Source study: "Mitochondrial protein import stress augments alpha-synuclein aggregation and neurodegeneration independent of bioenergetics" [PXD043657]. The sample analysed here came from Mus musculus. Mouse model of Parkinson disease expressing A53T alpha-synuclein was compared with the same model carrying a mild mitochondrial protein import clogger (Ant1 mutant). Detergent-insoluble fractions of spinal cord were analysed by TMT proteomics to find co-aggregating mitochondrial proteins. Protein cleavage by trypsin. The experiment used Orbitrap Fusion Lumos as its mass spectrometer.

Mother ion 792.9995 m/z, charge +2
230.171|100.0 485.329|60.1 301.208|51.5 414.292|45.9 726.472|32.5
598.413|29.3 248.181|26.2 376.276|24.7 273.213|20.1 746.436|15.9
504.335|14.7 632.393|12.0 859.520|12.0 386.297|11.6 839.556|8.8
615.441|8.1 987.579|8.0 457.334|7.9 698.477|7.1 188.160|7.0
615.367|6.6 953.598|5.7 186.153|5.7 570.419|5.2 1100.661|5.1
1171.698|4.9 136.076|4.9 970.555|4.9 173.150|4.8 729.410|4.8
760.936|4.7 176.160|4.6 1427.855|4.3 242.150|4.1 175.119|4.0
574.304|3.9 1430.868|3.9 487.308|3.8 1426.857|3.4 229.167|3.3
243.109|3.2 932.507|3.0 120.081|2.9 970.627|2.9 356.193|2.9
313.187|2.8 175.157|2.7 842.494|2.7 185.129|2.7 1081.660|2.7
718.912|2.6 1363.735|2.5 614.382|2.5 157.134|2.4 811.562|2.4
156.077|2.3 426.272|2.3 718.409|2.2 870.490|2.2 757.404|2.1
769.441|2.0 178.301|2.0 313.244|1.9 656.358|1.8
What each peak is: 157.134 -> internal LA-CO, 185.129 -> internal LA, 230.171 -> cleaved tag, 242.150 -> internal LQ, 243.109 -> internal NQ, 273.213 -> a1, 301.208 -> b1, 313.187 -> internal ALQ, 356.193 -> internal QLN, 376.276 -> y1, 386.297 -> a2, 414.292 -> b2, 426.272 -> internal LALQ, 457.334 -> a3, 485.329 -> b3, 487.308 -> y2-NH3, 504.335 -> y2, 570.419 -> a4, 598.413 -> b4, 614.382 -> y3-H2O, 615.367 -> y3-NH3, 632.393 -> y3, 698.477 -> a5, 726.472 -> b5, 729.410 -> y4-NH3, 746.436 -> y4, 811.562 -> a6, 839.556 -> b6, 842.494 -> y5-NH3, 859.520 -> y5, 953.598 -> b7, 970.555 -> y6-NH3, 987.579 -> y6, 1081.660 -> b8, 1100.661 -> y7, 1171.698 -> y8
Best match: (tmt)-ALALQLNQQK(tmt) [very strong]
Mods: a TMT 6/10/11-plex tag on the N-terminus and a TMT 6/10/11-plex tag on K10; Theoretical neutral mass: 1583.9765 Da; Error: +5.0 ppm; Bond coverage: 9 of 9; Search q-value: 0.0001; From protein: Dystonin (Dst, Q91ZU6); Protein positions: 1325-1334; Precursor neutral mass: 1583.984 Da